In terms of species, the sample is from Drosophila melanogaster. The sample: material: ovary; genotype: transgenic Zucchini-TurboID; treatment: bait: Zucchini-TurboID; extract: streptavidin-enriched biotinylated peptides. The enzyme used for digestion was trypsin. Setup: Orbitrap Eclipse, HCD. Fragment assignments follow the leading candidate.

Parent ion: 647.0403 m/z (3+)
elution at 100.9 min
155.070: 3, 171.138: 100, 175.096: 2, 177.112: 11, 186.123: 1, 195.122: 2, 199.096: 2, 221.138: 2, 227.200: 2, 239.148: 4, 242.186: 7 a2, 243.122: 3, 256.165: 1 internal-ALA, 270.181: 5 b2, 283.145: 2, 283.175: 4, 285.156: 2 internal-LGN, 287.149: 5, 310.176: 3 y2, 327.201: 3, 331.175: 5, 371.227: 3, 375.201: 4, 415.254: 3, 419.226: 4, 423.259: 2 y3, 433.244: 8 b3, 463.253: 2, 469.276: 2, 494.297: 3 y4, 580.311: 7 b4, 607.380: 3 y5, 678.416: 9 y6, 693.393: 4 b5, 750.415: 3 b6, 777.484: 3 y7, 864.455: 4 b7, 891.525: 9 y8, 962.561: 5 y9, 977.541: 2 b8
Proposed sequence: [Carbamidomethyl]-IVYFLGNLANVALALYK
Chance of being right: 0.75
Measured neutral mass: 1938.099 Da